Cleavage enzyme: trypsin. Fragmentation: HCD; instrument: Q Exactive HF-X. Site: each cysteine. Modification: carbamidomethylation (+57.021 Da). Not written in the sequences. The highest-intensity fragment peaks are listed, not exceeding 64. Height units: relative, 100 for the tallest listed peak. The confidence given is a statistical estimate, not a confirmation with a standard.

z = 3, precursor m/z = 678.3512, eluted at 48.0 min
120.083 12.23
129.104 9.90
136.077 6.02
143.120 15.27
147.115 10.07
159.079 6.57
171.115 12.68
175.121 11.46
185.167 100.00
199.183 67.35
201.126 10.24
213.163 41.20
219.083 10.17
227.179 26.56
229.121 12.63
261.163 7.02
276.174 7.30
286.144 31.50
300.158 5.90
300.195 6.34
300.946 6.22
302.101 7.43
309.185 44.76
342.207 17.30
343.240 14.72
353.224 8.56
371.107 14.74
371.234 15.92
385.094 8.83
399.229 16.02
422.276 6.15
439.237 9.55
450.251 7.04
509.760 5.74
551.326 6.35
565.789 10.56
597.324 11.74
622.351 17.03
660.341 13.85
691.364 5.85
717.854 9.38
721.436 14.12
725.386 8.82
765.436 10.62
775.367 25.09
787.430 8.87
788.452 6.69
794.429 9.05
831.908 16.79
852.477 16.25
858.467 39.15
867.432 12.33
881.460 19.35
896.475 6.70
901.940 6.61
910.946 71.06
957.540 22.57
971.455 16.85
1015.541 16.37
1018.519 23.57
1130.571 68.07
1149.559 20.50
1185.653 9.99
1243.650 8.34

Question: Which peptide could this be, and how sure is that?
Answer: LVSAIDDAVMHSGQAVYTR [0.99]

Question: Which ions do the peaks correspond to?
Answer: [(136.077, "immonium Y"), (175.121, "y1"), (185.167, "a2"), (213.163, "b2"), (276.174, "y2"), (286.144, "DAV internal"), (300.158, "AID internal"), (300.195, "b3"), (302.101, "DDA internal"), (343.240, "a4"), (353.224, "b4-H2O"), (371.234, "b4"), (439.237, "y3"), (509.760, "y9++"), (660.341, "y12++"), (717.854, "y13++"), (775.367, "y14++"), (794.429, "y7"), (831.908, "y15++"), (867.432, "y16++"), (881.460, "y8"), (901.940, "y17-H2O++"), (910.946, "y17++"), (1018.519, "y9"), (1149.559, "y10")]
Looks chimeric with: IIDYMVAEFKK, charge 2, m/z 678.88; its peaks: y1 147.115, b2 227.179, b3 342.207, y4 551.326, y6 721.436, y7 852.477, y8 1015.541, y9 1130.571, y10 1243.650